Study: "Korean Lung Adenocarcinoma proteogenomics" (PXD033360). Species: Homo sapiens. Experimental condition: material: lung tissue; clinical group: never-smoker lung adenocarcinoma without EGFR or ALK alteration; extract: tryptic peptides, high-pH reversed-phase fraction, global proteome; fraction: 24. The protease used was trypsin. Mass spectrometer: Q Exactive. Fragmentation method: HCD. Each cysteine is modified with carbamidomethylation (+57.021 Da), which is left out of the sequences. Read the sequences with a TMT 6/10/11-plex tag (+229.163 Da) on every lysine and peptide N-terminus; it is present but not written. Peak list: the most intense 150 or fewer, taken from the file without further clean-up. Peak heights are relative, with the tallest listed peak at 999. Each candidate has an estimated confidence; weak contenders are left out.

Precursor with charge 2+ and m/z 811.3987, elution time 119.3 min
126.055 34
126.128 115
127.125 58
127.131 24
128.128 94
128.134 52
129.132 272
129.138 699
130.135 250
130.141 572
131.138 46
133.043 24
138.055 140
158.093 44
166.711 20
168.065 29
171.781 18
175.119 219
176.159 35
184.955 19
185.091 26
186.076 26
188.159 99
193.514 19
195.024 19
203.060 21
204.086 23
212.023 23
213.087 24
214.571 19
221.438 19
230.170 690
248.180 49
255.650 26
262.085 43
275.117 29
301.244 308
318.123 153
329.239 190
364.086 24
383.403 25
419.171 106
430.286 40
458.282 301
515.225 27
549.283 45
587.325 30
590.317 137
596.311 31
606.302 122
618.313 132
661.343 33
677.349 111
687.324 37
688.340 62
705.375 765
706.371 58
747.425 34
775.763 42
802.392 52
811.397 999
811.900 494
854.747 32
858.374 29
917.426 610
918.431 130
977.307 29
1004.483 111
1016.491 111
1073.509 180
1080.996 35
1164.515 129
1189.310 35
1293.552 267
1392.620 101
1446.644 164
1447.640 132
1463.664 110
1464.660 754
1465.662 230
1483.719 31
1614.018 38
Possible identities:
* VQ[Deamidated]CSPDVGLTCR (0.99)
Chemical formula: C63[13C]4H113N18[15N]O23S2
Precursor error: +1.6 ppm
From protein: Mucin-5AC (MUC5AC, P98088)
Protein's organism: Homo sapiens
Marked peaks:
| m/z | ion |
|---|---|
| 126.13 | reporter ion |
| 127.13 | reporter ion |
| 127.13 | reporter ion |
| 128.13 | reporter ion |
| 128.13 | reporter ion |
| 129.13 | reporter ion |
| 129.14 | reporter ion |
| 130.14 | reporter ion |
| 130.14 | reporter ion |
| 131.14 | reporter ion |
| 133.04 | immonium C(cam) |
| 158.09 | y1-NH3+ |
| 175.12 | y1+ |
| 185.09 | SP internal |
| 213.09 | PD internal |
| 230.17 | cleaved tag |
| 262.09 | TC internal |
| 301.24 | a1+ |
| 318.12 | y2-NH3+ |
| 329.24 | b1+ |
| 419.17 | y3-NH3+ |
| 430.29 | a2+ |
| 458.28 | b2+ |
| 549.28 | y4+ |
| 590.32 | a3+ |
| 606.30 | y5+ |
| 618.31 | b3+ |
| 688.34 | y6-NH3+ |
| 705.38 | y6+ |
| 802.39 | b5+ |
| 811.40 | precursor++ |
| 811.90 | precursor++ isotope |
| 917.43 | b6+ |
| 918.43 | b6+ isotope |
| 1004.48 | y9+ |
| 1016.49 | b7+ |
| 1073.51 | b8+ |
| 1164.52 | y10+ |
| 1293.55 | y11+ |